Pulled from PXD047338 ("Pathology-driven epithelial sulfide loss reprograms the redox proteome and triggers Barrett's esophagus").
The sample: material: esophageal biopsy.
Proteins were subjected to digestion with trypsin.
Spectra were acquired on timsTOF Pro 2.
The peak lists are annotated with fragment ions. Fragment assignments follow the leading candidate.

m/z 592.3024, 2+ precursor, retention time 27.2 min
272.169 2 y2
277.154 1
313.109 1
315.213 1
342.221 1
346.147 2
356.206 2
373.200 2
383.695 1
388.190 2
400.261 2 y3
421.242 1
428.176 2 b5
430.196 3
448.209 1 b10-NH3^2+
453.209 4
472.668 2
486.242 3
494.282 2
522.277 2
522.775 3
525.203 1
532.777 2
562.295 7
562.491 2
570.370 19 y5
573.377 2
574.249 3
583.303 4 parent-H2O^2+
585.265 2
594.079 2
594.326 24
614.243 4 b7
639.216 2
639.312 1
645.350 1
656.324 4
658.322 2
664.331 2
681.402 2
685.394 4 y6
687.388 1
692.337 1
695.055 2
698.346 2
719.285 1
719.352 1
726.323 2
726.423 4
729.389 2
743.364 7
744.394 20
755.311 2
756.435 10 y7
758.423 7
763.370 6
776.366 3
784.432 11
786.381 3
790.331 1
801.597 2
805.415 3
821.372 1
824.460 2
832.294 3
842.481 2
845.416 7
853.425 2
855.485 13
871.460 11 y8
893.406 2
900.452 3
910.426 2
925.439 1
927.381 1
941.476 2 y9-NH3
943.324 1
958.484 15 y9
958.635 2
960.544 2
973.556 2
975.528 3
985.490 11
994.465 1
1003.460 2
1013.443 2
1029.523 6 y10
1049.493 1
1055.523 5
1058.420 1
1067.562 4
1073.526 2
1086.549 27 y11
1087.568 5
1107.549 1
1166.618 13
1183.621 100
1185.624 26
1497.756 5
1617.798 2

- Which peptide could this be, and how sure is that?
  PGASDADGLKPR, very high

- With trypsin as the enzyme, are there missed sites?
  None were missed.